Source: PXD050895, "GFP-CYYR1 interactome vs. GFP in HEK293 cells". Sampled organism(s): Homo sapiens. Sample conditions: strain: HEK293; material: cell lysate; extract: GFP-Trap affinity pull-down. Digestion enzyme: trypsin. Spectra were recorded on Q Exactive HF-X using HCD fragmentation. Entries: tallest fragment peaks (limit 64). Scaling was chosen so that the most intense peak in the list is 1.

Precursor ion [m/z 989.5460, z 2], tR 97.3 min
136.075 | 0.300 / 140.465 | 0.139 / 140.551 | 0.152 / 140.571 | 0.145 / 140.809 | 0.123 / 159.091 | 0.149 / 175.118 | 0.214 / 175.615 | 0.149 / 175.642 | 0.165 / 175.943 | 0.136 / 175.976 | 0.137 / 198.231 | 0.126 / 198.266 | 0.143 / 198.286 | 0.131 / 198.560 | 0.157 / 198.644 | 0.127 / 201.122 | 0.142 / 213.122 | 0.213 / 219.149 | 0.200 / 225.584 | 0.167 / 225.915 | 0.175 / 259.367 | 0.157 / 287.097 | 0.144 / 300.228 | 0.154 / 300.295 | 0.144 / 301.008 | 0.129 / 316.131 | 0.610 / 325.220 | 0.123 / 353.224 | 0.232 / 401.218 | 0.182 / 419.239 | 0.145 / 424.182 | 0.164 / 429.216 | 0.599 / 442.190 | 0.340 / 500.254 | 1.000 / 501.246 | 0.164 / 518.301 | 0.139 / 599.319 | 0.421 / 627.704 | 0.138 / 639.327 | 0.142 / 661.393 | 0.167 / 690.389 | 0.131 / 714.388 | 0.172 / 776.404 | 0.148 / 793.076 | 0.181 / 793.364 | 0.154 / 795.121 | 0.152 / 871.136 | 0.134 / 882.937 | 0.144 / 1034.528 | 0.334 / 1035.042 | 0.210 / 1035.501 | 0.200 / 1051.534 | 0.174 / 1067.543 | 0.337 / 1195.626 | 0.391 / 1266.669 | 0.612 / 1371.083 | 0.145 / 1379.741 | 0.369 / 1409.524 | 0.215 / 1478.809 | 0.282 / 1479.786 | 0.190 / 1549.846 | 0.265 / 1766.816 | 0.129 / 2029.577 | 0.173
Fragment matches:
175.12  y1
661.39  y5
1067.54  y8
1195.63  y9
1266.67  y10
1379.74  y11
690.39  y11++
1478.81  y12
1549.85  y13
213.12  b2
316.13  b3
429.22  b4
500.25  b5
599.32  b6
401.22  a4
136.08  imm(Y)
ID: (ac)-AVCIAVIAKENYPLYIR (confidence 99%)
Formula: C92H148N22O24S
Monoisotopic mass: 1977.0758 Da
Intensity explained: 44%
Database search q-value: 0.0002
Precursor neutral mass: 1977.077 Da